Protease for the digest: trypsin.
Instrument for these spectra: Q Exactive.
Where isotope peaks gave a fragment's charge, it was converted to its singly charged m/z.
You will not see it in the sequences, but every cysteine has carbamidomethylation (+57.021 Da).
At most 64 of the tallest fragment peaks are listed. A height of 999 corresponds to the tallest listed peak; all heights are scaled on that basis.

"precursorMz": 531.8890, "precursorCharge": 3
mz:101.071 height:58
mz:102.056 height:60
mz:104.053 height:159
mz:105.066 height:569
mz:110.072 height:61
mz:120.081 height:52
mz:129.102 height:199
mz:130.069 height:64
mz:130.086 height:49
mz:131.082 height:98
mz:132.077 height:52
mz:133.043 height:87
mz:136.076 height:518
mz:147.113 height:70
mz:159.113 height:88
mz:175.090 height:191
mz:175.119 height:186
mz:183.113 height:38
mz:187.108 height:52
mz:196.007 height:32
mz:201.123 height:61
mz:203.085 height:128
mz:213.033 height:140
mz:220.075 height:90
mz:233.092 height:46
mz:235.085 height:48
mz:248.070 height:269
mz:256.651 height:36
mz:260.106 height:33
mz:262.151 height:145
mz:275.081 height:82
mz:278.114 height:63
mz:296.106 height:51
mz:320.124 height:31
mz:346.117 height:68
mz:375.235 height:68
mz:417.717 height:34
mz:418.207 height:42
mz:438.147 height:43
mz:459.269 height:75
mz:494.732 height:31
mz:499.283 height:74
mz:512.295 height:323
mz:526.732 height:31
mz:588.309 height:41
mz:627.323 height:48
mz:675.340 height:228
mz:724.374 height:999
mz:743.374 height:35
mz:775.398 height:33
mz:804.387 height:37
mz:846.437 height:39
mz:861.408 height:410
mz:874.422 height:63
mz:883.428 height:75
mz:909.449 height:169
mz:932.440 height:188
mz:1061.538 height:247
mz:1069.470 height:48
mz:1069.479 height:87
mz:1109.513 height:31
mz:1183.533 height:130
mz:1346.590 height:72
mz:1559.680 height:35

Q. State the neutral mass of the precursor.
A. Subtract 1.00728 from the m/z and multiply the result by 3: 1592.645 Da.

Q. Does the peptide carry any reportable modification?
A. Negative.

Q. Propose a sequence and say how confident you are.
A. SCYNCGQPDHISR
How sure: 0.99
Next best: nothing close

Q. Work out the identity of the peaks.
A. {"101.071": "imm(Q)", "110.072": "imm(H)", "133.043": "imm(C(cam))", "136.076": "imm(Y)", "175.119": "y1", "183.113": "internal IS-H2O", "201.123": "internal IS", "220.075": "a2", "248.070": "b2", "256.651": "y4(2+)", "262.151": "y2", "275.081": "internal NC", "278.114": "internal YN", "346.117": "internal CGQ", "375.235": "y3", "417.717": "y7-H2O(2+)", "418.207": "y7-NH3(2+)", "438.147": "internal CYN", "512.295": "y4", "526.732": "y9-NH3(2+)", "627.323": "y5", "724.374": "y6", "909.449": "y8", "1069.479": "y9", "1183.533": "y10", "1346.590": "y11"}

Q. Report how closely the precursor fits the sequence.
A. The calculated m/z equals 531.8893; accordingly, the error equals -0.5 ppm.